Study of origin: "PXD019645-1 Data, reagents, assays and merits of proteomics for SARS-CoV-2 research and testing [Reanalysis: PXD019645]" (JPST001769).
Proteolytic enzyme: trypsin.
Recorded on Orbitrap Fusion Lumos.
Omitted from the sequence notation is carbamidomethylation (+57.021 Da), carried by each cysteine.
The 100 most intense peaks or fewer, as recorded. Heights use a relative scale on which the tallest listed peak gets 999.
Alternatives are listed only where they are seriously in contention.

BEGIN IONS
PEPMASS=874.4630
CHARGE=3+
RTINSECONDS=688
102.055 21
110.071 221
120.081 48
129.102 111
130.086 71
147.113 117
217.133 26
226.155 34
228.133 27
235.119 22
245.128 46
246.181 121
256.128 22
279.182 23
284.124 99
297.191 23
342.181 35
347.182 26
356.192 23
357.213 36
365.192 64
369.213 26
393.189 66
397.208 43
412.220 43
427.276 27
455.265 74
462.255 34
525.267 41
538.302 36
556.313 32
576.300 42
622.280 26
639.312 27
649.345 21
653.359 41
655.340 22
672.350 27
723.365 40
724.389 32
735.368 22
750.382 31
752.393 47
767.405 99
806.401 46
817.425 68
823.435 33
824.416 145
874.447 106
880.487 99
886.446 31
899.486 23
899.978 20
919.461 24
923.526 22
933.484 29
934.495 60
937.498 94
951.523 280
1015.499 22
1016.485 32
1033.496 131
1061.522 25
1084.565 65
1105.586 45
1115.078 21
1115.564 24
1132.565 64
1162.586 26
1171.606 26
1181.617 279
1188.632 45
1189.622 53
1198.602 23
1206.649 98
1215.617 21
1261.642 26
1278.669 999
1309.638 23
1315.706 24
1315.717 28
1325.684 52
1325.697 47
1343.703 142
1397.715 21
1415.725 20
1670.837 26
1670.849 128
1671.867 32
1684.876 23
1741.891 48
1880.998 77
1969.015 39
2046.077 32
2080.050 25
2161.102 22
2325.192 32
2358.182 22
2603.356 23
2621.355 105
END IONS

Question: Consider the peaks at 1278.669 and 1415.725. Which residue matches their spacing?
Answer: Delta = 137.056; match: histidine (H) (residue mass 137.059).

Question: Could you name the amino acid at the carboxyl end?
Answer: Lysine, written K.

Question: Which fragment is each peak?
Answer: 147.113 y1, 246.181 y2, 462.255 y4, 576.300 y5, 723.365 y6, 824.416 y7, 937.498 y8, 1084.565 y9, 1181.617 y10, 1278.669 y11, 1415.725 y12, 1670.849 y15, 1741.891 y16, 1969.015 y18, 2325.192 y21, 1198.602 y22++, 226.155 b2, 297.191 b3, 412.220 b4, 653.359 b6, 767.405 b7, 880.487 b8, 951.523 b9, 1206.649 b12, 1343.703 b13, 672.350 b13++, 1684.876 b16, 899.486 b17++, 2046.077 b19, 129.102 y1-H2O, 130.086 y1-NH3, 357.213 y3-H2O, 806.401 y7-H2O, 1261.642 y11-NH3, 1397.715 y12-H2O, 2080.050 y19-NH3, 279.182 b3-H2O, 750.382 b7-NH3, 934.495 b9-NH3, 1188.632 b12-H2O, 1189.622 b12-NH3, 1325.697 b13-H2O, 1880.998 b18-H2O, 1115.078 b21-H2O++, 1115.564 b21-NH3++, 2358.182 b22-H2O, 923.526 a9, 1315.706 a13, 2621.355 parent, 217.133 internal PF-CO, 228.133 internal NL, 235.119 internal HP, 245.128 internal PF, 256.128 internal PGT, 284.124 internal PAD, 342.181 internal PPF, 356.192 internal LQN, 393.189 internal PGTH, 397.208 internal PADL, 455.265 internal PPFI, 525.267 internal PADLQ, 556.313 internal PPFIT, 639.312 internal PADLQN, 102.055 immonium E, 110.071 immonium H, 120.081 immonium F, 1671.867 y15 isotope

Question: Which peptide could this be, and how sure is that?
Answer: KPADLQNLAPGTHPPFITFNSEVK
Assignment confidence: high

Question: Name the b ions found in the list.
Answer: b2, b3, b4, b6, b7, b8, b9, b12, b13, b16, b17 and b19.

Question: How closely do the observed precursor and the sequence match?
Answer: The calculated m/z is 874.4623, so the error is +0.9 ppm.